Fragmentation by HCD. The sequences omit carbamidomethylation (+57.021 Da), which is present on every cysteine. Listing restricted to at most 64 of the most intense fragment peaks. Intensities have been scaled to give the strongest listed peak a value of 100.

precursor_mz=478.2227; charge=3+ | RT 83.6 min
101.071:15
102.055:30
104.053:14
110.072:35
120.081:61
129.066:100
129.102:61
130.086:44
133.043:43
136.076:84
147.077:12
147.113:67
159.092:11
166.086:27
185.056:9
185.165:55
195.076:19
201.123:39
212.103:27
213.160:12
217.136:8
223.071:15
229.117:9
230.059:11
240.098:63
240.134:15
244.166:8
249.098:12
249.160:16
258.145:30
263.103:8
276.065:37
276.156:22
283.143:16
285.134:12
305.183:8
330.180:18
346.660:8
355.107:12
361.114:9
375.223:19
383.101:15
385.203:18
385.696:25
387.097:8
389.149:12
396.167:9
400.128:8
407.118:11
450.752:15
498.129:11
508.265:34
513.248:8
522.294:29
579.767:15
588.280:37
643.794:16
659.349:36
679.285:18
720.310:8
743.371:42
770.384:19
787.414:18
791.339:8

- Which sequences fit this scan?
  EQCDIQHFVEK (secure, 99%)

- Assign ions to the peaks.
  y1: 147.113
b2-18: 240.098
immonium F: 120.081
y1-18: 129.102
y1-17: 130.086
immonium C(cam): 133.043
internal DI-28: 201.123
y9^2+: 588.280
internal CD: 276.065
y5: 659.349
immonium H: 110.072
y8^2+: 508.265
a1: 102.055
y2-18: 258.145
y4: 522.294
y6-17^2+: 385.696
y2: 276.156
y6-17: 770.384
y3: 375.223
y6-18^2+: 385.203
y5^2+: 330.180
y6: 787.414
y10-17^2+: 643.794
y9-17^2+: 579.767
immonium Q: 101.071
y7^2+: 450.752
internal CDI: 389.149
internal HF: 285.134
internal DI: 229.117
b3-18: 400.128
internal HFVE: 513.248

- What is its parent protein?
  Protein ENL (MLLT1, Q03111), residues 40 to 50.